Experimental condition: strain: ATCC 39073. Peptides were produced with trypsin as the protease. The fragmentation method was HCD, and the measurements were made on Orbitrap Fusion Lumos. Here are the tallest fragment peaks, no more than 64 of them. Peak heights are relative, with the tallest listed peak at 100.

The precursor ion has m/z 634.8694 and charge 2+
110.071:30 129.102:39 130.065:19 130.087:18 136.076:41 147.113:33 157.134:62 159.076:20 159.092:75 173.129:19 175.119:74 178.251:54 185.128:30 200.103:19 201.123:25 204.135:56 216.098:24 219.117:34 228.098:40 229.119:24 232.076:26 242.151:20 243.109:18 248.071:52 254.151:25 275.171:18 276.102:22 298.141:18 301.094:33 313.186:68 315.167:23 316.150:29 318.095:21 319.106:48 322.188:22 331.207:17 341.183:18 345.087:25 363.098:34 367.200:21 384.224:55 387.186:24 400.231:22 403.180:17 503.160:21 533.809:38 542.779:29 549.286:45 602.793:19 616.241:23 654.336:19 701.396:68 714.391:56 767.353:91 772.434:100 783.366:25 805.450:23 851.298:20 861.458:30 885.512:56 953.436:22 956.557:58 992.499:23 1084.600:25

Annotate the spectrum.
y1	147.11
y2	204.14
y3	275.17
y7	701.40
y8	772.43
y9	885.51
y10	956.56
y11	1084.60
b2	185.13
b3	313.19
b4	384.22
y1-H2O	129.10
y1-NH3	130.09
b4-NH3	367.20
a2	157.13
int(LAG)	242.15

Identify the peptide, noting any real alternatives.
AIQALAAQNLAGK
Probability: 99%

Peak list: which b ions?
b2, b3 and b4.

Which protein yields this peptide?
D-xylose-binding periplasmic protein (Moth_2022, Q2RGX1), residues 249 to 261.

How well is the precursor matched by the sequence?
Compared with the calculated m/z (634.8697), the error amounts to -0.5 ppm.